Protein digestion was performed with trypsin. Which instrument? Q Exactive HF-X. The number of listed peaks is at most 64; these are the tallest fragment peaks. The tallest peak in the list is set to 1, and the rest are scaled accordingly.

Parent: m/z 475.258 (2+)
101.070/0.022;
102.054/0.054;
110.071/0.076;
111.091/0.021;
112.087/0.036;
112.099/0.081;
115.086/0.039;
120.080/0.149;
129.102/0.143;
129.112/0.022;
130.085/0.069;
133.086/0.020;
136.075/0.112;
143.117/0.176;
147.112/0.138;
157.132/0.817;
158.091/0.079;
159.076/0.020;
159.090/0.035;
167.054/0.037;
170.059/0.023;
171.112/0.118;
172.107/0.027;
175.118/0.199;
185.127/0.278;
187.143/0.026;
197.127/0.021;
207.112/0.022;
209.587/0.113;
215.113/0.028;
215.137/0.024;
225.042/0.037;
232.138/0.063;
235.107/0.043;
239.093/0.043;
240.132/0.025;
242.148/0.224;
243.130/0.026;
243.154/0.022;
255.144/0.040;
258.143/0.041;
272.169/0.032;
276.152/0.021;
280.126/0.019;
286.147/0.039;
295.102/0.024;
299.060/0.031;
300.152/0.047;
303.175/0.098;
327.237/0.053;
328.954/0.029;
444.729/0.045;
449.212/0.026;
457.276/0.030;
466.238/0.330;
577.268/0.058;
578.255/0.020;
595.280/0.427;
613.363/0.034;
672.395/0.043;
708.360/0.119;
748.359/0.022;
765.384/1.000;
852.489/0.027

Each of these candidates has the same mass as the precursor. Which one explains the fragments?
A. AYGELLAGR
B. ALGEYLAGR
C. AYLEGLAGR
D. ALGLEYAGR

Answer: D
Counting the matched b and y ions gives 4 for A, 7 for B, 4 for C and 9 for D.

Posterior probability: 0.99
Peak annotations:
m/z 175.118: y1
m/z 232.138: y2
m/z 303.175: y3
m/z 466.238: y4
m/z 595.280: y5
m/z 708.360: y6
m/z 765.384: y7
m/z 185.127: b2
m/z 242.148: b3
m/z 158.091: y1-NH3
m/z 215.113: y2-NH3
m/z 286.147: y3-NH3
m/z 449.212: y4-NH3
m/z 577.268: y5-H2O
m/z 578.255: y5-NH3
m/z 748.359: y7-NH3
m/z 157.132: a2
m/z 143.117: internal LG-CO
m/z 171.112: internal LG
m/z 207.112: internal YA-CO
m/z 215.137: internal LE-CO
m/z 235.107: internal YA
m/z 243.130: internal LE
m/z 300.152: internal GLE
m/z 102.054: imm(E)
m/z 112.087: imm(R-NH3)
m/z 129.112: imm(R)
m/z 136.075: imm(Y)